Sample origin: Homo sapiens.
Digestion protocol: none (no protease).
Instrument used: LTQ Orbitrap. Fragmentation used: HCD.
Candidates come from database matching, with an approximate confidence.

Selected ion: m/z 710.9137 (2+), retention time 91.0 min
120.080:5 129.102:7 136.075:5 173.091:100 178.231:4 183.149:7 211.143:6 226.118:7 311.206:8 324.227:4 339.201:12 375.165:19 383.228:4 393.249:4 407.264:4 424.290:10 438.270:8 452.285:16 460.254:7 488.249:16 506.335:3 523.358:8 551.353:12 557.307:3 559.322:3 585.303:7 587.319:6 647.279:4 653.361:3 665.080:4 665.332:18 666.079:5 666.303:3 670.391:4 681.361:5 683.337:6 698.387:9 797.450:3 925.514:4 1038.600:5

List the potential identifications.
AGPLIVPYNLPLPG
Confidence in the match: secure, 99%

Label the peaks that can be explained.
y2 173.091
y4 383.228
b3 226.118
b4 339.201
b5 452.285
b6 551.353
b9 925.514
b10 1038.600
a4 311.206
a5 424.290
a6 523.358
PL-CO internal 183.149
PL internal 211.143
PLI internal 324.227
PYN internal 375.165
NLPL internal 438.270
PYNL internal 488.249
PYNLP internal 585.303
PYNLPL internal 698.387
imm(Y) 136.075

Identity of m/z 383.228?
What appears at m/z 383.228 is y4, namely the last 4 residues (PLPG), charge 1+.

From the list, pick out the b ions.
b3, b4, b5, b6, b9 and b10.

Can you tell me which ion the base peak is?
That's y2 at m/z 173.091, in other words the last 2 residues (PG), charge 1+.

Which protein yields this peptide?
Galectin-3 (LGALS3, P17931), residues 111 to 124.